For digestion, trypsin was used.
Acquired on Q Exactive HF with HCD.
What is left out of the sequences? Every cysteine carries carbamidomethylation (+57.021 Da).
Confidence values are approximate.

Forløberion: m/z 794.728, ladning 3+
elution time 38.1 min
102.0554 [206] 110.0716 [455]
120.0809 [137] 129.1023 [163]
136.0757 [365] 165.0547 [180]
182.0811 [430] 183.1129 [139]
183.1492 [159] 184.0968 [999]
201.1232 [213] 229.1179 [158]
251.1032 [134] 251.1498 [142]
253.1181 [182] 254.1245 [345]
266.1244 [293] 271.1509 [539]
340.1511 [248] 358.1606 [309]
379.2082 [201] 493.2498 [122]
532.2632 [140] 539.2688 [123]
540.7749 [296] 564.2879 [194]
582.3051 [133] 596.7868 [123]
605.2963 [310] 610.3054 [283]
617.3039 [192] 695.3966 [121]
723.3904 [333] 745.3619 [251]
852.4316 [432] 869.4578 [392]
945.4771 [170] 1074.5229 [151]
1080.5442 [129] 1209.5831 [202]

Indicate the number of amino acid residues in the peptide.
Length: 21 residues.

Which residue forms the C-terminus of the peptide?
Tyrosine [Y].

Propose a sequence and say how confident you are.
NRPGNALEK(succ)EVESIGAHLNAY, good, 90%

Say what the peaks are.
182.08 (y1), 253.12 (y2), 617.30 (y5), 745.36 (y7), 945.48 (y9), 1074.52 (y10), 271.15 (b2), 539.27 (b5), 610.31 (b6), 723.39 (b7), 852.43 (b8), 1080.54 (b9), 540.77 (b9²⁺), 1209.58 (b10), 605.30 (b10²⁺), 254.12 (b2-NH3), 532.26 (b9-NH3²⁺), 596.79 (b10-NH3²⁺), 695.40 (a7), 183.11 (int(SI-H2O)), 201.12 (int(SI)), 229.12 (int(EV)), 251.15 (int(HL)), 266.12 (int(GAH)), 340.15 (int(EK(succ)-H2O)), 358.16 (int(EK(succ))), 379.21 (int(IGAH)), 102.06 (immonium E), 110.07 (immonium H), 136.08 (immonium Y)

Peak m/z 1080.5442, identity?
The ion observed at m/z 1080.5442 is b9. It represents the first 9 residues (NRPGNALEK), charge 1+.

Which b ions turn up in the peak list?
b2, b5, b6, b7, b8, b9 and b10.

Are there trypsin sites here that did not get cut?
Count: 0.